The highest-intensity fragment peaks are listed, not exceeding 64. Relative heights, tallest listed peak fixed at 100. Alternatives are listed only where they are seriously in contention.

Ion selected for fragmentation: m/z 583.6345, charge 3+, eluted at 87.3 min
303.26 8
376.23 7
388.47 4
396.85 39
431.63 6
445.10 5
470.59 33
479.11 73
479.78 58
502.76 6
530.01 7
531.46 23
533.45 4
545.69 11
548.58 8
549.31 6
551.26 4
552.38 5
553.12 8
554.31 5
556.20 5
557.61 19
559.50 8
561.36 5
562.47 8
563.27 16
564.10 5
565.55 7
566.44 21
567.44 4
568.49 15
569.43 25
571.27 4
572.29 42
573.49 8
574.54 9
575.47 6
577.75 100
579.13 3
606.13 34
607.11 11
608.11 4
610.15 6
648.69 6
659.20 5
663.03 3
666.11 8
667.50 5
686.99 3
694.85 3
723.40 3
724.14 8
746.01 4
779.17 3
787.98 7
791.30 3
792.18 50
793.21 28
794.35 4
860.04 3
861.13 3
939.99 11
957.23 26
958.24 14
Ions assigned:
- 659.20: y(5)
- 957.23: y(8) +PNS
- 479.11: y(8)(2+)
- 572.29: y(9)(2+) +W
- 606.13: b(3) +[+229.1629]-TFQ
- 792.18: b(4) +W
- 545.69: b(7)(2+) +PNS
- 724.14: b(10)(2+) +QDI
- 563.27: y(9)-H2O(2+)
- 577.75: precursor-H2O(3+)
- 607.11: b(3) 13C
- 793.21: b(4) 13C
- 958.24: y(8) 13C
What it could be: {"[+229.1629]-TFQWPNSQDIQR": "high"}
Modifications: a TMT 6/10/11-plex tag on the N-terminus
Elemental formula: C75[13C]4H118N21[15N]O23
Calculated monoisotopic mass: 1747.8845 Da
Error: -1.6 ppm
Matched intensity: 47%
Backbone bonds with an ion: 4 of 11
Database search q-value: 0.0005
Protein: Dol-P-Glc:Glc(2)Man(9)GlcNAc(2)-PP-Dol alpha-1,2-glucosyltransferase (Alg10b, Q3UGP8)
Neutral mass: 1747.882 Da

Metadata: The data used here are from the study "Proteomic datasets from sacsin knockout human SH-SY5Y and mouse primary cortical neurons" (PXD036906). This one is from Mus musculus. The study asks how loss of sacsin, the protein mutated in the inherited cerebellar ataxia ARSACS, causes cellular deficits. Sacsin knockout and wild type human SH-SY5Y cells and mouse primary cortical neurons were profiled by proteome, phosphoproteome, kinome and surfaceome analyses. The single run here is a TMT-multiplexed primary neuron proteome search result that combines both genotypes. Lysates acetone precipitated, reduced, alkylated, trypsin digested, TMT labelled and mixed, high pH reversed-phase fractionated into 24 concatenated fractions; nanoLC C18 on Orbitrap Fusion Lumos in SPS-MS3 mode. The protein sample was treated with trypsin for digestion. The data were collected using CID fragmentation. Fragment m/z values are accurate only to about 0.5.